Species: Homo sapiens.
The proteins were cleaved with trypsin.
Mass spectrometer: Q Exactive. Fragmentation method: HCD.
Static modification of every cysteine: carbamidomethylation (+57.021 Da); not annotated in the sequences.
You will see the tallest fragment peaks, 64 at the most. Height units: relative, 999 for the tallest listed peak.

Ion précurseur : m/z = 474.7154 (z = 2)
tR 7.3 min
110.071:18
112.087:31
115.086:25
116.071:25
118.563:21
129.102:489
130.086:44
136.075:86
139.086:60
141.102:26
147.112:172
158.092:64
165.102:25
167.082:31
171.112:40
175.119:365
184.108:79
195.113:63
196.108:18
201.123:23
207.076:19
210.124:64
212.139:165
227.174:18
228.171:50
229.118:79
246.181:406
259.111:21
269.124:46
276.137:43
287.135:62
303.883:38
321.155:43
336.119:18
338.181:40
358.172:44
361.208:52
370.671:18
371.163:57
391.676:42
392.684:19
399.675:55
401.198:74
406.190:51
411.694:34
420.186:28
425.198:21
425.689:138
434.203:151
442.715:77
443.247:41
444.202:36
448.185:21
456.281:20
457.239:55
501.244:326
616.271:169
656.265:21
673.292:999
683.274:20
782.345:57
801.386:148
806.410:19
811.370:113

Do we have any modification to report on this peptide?
Yes, as follows: oxidation on M1.

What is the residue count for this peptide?
Its length is 7 residues.

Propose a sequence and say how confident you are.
{"M[Oxidation]KGDYYR": "very strong, 99%"}

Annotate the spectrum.
175.119  y1
338.181  y2
501.244  y3
616.271  y4
673.292  y5
801.386  y6
401.198  y6++
276.137  b2
448.185  b4
158.092  y1-NH3
321.155  y2-NH3
656.265  y5-NH3
392.684  y6-NH3++
212.139  b2-CH4SO
259.111  b2-NH3
442.715  parent-CH4SO++
336.119  internal GDY
112.087  imm R-NH3
136.075  imm Y

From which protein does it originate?
14-3-3 protein eta (YWHAH, Q04917), residues 126 to 132; number of other genes with the same peptide: 3.

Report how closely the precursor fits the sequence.
With a calculated m/z of 474.7158, the error comes to -0.9 ppm.

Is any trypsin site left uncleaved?
The missed-cleavage count is 1, with no cut after K2.

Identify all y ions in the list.
y1, y2, y3, y4, y5 and y6.